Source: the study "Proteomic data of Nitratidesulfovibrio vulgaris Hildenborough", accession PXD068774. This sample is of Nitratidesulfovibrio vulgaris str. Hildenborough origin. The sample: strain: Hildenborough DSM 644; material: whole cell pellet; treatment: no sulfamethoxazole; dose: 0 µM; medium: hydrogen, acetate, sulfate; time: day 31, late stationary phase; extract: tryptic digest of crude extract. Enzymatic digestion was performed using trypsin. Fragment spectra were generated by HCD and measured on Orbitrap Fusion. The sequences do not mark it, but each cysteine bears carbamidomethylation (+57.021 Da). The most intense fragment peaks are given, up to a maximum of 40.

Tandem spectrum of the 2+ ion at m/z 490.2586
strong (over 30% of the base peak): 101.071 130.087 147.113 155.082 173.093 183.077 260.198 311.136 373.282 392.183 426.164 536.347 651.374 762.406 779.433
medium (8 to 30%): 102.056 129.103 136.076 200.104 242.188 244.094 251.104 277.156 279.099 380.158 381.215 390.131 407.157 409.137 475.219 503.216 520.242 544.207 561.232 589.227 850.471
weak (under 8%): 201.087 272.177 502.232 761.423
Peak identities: imm Q 101.071; a1 102.056; y1-H2O 129.103; y1-NH3 130.087; imm Y 136.076; y1 147.113; a2 173.093; b2-H2O 183.077; int(AQ) 200.104; b2 201.087; y2-H2O 242.188; int(QD) 244.094; int(DY-CO) 251.104; y2 260.198; int(YL) 277.156; int(DY) 279.099; b3-H2O 311.136; y3 373.282; y6-H2O++ 381.215; int(DYL) 392.183; int(QDY) 407.157; b4-H2O 426.164; int(QDYL) 520.242; y4 536.347; b5-H2O 589.227; y5 651.374; y6-H2O 761.423; y6-NH3 762.406; y6 779.433; y7 850.471
Interpretation: EAQDYLLK
Confidence in the match: 99%
Mods: none
Calculated mass: 978.5022 Da
Precursor mass error: +0.4 ppm
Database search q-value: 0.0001
Precursor neutral mass: 978.503 Da
Residues the ladder does not order: none